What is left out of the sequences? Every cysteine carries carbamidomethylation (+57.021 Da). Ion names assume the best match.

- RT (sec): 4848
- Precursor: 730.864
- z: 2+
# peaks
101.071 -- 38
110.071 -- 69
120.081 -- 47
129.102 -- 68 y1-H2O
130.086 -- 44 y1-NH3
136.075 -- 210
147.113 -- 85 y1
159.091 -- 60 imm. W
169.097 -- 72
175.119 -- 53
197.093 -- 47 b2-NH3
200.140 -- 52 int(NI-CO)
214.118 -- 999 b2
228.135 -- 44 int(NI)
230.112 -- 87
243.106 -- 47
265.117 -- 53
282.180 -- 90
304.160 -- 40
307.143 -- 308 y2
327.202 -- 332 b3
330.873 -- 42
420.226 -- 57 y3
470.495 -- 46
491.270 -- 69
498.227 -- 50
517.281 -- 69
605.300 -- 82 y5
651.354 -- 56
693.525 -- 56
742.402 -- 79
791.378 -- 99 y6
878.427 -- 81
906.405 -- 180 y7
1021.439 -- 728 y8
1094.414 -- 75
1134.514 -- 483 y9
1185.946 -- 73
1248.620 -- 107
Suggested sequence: VNILDDWNALCK (99%)
Modified residues: only the fixed ones | Formula: C64H101N17O20S | Calculated mass: 1459.7129 Da | Backbone bonds with an ion: 9 of 11 | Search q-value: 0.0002 | Protein's organism: Drosophila melanogaster | Residues whose order the peaks leave open: V1-N2, N8-A9

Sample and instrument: Biological source: Drosophila melanogaster. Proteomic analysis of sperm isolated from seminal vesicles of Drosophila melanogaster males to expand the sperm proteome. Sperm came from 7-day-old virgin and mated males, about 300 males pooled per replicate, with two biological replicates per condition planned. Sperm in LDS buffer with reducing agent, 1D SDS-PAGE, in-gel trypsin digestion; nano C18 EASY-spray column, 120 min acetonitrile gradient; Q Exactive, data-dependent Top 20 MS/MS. The sample: strain: w1118; material: sperm from seminal vesicles; time: 7 days old; medium: cornmeal medium. Enzyme used for proteolysis: trypsin. Mass spectrometer: Q Exactive.